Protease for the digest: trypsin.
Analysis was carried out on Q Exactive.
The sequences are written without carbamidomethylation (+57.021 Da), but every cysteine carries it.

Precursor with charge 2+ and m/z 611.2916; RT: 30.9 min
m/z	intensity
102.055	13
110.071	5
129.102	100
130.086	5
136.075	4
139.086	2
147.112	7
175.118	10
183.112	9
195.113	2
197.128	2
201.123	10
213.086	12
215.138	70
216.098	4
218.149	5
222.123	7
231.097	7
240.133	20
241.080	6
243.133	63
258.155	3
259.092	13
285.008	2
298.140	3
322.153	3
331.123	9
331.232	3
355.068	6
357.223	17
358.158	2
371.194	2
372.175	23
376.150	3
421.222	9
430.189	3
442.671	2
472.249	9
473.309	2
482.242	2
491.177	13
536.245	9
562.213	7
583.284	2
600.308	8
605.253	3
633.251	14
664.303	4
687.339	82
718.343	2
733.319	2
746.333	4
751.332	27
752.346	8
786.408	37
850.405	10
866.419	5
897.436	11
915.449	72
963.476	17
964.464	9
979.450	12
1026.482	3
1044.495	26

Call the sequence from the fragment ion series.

The neutral mass is 1220.569 Da for the 2+ precursor at m/z 611.2916.

The y ions, taken from the C-terminus, build up from water plus a proton (19.018):
y1 175.118: +156.100 = R
y2 322.153: +147.035 = M(+15.99)
y3 421.222: +99.069 = V
y4 536.245: +115.023 = D
y5 664.303: +128.058 = Q
y6 751.332: +87.029 = S
y7 850.405: +99.073 = V
y8 979.450: +129.045 = E
Mass difference, last y ion to MH+: 242.13 = a mass that would fit E + L/I, or K + N

From the N-terminus, the b series, with one proton (1.007) as its origin:
b2 243.133: +242.126 = a mass that would fit E + L/I, or K + N
b3 372.175: +129.042 = E

Sequence with mass gaps: <gap 242.126>EVSQDVM[+15.9949]R.

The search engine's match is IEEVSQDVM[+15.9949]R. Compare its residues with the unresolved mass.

The gap of 242.126 is IE, calculated 242.127.
The peptide's calculated mass is 1220.571 Da.

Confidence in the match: 99%
Ion assignments:
102.055  imm(E)
175.118  y1+
215.138  a2+
243.133  b2+
258.155  y2-CH4SO+
322.153  y2+
331.123  SQD internal
357.223  y3-CH4SO+
358.158  EEV internal
372.175  b3+
421.222  y3+
430.189  VSQD internal
472.249  y4-CH4SO+
536.245  y4+
600.308  y5-CH4SO+
664.303  y5+
687.339  y6-CH4SO+
733.319  y6-H2O+
751.332  y6+
786.408  y7-CH4SO+
850.405  y7+
915.449  y8-CH4SO+
979.450  y8+
1044.495  y9-CH4SO+
Probably mixed in: EKPDYDAALAK/2 at m/z 610.81, with y1+ 147.112, y2+ 218.149, y3+ 331.232, y5+ 473.309, y8+ 866.419, y9+ 963.476